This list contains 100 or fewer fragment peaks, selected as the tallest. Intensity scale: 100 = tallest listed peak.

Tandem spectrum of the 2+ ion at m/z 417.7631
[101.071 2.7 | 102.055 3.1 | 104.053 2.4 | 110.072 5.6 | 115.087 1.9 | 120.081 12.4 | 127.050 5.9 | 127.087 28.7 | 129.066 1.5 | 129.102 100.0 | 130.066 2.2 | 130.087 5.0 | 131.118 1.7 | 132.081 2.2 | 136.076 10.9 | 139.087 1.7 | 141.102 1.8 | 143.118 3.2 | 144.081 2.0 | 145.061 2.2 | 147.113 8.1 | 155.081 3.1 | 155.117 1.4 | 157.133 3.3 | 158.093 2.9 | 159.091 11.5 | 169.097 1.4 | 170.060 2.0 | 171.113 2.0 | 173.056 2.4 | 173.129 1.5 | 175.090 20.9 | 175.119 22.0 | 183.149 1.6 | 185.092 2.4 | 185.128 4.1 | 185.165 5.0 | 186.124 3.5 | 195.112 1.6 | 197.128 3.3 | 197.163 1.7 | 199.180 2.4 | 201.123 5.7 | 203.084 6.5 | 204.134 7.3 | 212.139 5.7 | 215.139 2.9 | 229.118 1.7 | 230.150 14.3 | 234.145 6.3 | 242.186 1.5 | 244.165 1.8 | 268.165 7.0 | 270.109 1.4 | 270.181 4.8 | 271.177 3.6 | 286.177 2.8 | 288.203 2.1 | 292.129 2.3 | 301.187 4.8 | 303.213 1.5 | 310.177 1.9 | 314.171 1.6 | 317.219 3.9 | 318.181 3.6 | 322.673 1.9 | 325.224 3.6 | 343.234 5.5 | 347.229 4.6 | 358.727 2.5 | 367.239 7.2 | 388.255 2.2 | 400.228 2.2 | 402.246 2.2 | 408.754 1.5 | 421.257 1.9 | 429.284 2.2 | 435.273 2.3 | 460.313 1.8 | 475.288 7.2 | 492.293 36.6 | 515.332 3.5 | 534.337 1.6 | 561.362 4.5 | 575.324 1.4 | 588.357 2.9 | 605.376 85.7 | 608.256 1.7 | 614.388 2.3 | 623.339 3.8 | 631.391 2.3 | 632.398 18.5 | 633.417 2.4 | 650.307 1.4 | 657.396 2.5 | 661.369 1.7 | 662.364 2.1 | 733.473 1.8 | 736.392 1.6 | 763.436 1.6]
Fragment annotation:
175.119: y1 +R
288.203: y2 +L
435.273: y3 +F
492.293: y4 +G
605.376: y5 +L
733.473: y6 +K
367.239: y6^2+
230.150: b2 +TK
343.234: b3 +L
158.093: y1-NH3
271.177: y2-NH3
358.727: y6-NH3^2+
212.139: b2-H2O
325.224: b3-H2O
408.754: p-H2O^2+
318.181: int LGF
120.081: immonium F
Hits:
* TKLGFLR [0.99]
PTMs: none
Molecular formula: C39H67N11O9
Precursor mass error: -0.8 ppm
Bond coverage: 6 of 6
Protein's organism: Mus musculus

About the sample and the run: Source organism: Mus musculus. The proteins had been digested by trypsin.